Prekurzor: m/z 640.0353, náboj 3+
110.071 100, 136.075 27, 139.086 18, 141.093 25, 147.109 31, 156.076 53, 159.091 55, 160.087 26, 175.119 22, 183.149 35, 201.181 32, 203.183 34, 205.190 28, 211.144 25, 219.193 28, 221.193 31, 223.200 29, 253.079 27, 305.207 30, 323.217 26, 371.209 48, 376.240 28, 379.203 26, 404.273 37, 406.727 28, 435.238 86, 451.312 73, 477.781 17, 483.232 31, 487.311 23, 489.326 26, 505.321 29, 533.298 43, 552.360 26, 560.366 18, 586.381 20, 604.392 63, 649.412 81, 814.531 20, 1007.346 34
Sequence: [+304.2054]-ALHDAGLTWPTK[+304.2054]
Reliability: confident, 99%
Modified residues: an iTRAQ 8-plex tag on the N-terminus and an iTRAQ 8-plex tag on K12 | Calculated monoisotopic mass: 1917.0934 Da | Mass error: -4.8 ppm | Bonds covered: 8 of 11 | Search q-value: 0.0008 | Organism: Penaeus vannamei | Neutral mass: 1917.084 Da
Annotated peaks:
- 451.312: y1
- 552.360: y2
- 649.412: y3
- 376.240: b1
- 489.326: b2
- 371.209: b4(2+)
- 406.727: b5(2+)
- 435.238: b6(2+)
- 533.298: b8-18(2+)
- 110.071: imm H
- 159.091: imm W
- 305.207: cleaved tag

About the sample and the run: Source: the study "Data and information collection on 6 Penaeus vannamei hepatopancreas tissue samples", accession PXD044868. In terms of species, the sample is from Penaeus vannamei. Experimental condition: material: hepatopancreas; treatment: white spot syndrome virus infection; time: 12 h post infection. The digestion used trypsin. The instrument in this experiment was Q Exactive HF.